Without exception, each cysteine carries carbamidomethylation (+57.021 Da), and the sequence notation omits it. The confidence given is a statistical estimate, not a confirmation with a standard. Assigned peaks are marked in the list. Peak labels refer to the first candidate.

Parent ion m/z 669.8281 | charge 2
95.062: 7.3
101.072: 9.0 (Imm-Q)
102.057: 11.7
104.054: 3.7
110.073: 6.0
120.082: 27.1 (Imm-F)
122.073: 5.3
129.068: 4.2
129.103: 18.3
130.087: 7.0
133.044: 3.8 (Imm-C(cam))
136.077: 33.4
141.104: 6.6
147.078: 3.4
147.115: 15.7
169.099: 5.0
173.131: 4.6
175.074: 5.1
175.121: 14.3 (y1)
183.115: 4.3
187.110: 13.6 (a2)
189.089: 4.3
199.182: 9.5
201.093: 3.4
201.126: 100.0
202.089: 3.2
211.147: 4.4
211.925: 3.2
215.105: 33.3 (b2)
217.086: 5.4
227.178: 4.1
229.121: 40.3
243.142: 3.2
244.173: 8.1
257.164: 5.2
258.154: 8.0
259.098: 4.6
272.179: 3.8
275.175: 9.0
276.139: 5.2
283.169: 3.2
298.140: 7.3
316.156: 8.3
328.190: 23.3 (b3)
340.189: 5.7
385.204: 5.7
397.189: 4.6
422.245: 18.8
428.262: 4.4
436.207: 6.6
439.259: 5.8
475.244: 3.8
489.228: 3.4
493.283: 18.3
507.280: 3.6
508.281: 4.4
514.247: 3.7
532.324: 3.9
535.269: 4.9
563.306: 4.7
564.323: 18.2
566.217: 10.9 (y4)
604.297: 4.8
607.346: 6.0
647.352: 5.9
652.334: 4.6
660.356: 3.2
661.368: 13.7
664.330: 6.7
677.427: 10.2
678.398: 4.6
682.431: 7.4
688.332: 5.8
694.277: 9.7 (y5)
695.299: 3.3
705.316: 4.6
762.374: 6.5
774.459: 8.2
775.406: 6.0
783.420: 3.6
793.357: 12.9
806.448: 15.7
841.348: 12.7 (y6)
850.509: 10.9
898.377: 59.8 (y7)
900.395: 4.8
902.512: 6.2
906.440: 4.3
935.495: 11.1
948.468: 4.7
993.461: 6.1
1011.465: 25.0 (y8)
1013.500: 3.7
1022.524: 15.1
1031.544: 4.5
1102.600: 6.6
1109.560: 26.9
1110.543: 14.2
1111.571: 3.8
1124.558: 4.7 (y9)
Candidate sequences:
1. DVIIGFQACCR | 0.99
Chemical formula: C56H91N17O17S2
Theoretical neutral mass: 1337.6220 Da
Mass error: +14.6 ppm
Explained intensity: 25%
Backbone bonds with an ion: 7 of 10
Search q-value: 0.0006
From protein: Myosin-9 (MYH9, P35579)
Protein positions: 781-791
Precursor neutral mass: 1337.642 Da
Specificity: one end was not made by the enzyme

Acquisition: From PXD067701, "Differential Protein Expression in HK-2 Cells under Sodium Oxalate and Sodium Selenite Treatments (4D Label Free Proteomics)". The sample material stems from Homo sapiens. The sample: strain: HK-2; material: cells. The proteins underwent trypsin digestion. MS instrument: Q Exactive | fragmentation: HCD.